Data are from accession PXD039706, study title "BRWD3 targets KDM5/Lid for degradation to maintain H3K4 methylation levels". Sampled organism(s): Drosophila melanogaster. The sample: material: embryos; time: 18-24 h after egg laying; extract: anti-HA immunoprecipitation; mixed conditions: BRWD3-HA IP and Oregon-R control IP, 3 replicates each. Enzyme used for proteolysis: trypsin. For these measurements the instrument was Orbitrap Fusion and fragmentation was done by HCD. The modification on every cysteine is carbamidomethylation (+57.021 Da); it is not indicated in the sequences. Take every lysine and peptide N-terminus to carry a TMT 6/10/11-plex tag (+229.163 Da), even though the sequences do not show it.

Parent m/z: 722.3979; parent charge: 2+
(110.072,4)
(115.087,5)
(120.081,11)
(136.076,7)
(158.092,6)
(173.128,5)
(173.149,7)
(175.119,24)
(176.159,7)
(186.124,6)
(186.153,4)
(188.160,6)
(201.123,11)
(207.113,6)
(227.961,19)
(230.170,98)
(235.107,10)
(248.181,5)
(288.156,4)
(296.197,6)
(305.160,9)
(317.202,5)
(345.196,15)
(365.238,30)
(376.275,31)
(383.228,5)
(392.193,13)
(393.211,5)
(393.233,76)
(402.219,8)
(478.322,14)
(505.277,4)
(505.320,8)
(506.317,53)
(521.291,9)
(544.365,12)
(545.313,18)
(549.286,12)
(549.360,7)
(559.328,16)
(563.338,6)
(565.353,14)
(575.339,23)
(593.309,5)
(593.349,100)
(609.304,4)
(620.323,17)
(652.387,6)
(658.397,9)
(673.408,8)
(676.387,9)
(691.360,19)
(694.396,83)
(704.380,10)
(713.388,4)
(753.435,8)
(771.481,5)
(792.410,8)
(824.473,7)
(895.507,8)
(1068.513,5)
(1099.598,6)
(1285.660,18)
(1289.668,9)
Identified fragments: Imm-F at 120.081 | intact tag at 230.170 | a1 at 317.202 | b1 at 345.196 | y1 at 376.275 | b2 at 402.219 | y2 at 505.320 | a3 at 521.291 | b3 at 549.286 | b4 at 620.323 | y3 at 652.387 | b5 at 691.360 | precursor-H2O++ at 713.388 | y4 at 753.435 | b6 at 792.410 | y5 at 824.473 | y6 at 895.507 | b8 at 1068.513 | y8 at 1099.598
Peptide candidates:
1. DGFAATFEK (99%)
Calculated mass: 1442.7811 Da; Precursor error: +0.1 ppm; Backbone bonds with an ion: 8 of 8; Protein's organism: Drosophila melanogaster; Precursor neutral mass: 1442.781 Da; Order taken from the database: none